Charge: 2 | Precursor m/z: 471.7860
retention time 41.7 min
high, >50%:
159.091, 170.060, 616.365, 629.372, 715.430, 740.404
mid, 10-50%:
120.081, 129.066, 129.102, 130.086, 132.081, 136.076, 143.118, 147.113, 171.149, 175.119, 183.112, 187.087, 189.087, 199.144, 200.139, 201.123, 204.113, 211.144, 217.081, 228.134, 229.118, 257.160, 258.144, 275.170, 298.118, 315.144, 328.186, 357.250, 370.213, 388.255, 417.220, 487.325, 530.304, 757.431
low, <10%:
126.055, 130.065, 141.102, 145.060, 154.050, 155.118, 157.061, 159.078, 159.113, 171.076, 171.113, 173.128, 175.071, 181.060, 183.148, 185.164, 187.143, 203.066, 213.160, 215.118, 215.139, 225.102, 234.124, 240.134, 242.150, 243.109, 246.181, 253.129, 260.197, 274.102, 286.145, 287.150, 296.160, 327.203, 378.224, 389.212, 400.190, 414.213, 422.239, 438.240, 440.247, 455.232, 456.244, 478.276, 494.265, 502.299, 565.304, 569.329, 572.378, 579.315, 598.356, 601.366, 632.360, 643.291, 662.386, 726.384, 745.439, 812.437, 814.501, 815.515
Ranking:
1. GAVVEVIQK (confidence 99%)
Molecular formula: C42H75N11O13 | Monoisotopic mass: 941.5546 Da | Precursor mass error: +3.0 ppm | Matched intensity: 28% | Bond coverage: 7 of 8 | Species: Homo sapiens | Stretches of unproven order: G1-A2
Peak annotations: 129.066 [b2] | 129.102 [y1-18] | 130.086 [y1-17] | 147.113 [y1] | 200.139 [a3] | 228.134 [b3] | 257.160 [y2-18] | 258.144 [y2-17] | 275.170 [y2] | 327.203 [b4] | 328.186 [internal VVE] | 388.255 [y3] | 456.244 [b5] | 487.325 [y4] | 598.356 [y5-18] | 616.365 [y5] | 715.430 [y6] | 814.501 [y7]

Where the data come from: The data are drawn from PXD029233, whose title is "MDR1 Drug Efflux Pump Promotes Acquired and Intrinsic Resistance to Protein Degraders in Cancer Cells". Taxon: Homo sapiens. Conditions of this sample: strain: SUM159; material: cancer cells; resistance: MZ1-resistant; extract: total proteome. The peptides come from proteins digested with trypsin. For these spectra the fragmentation method was HCD.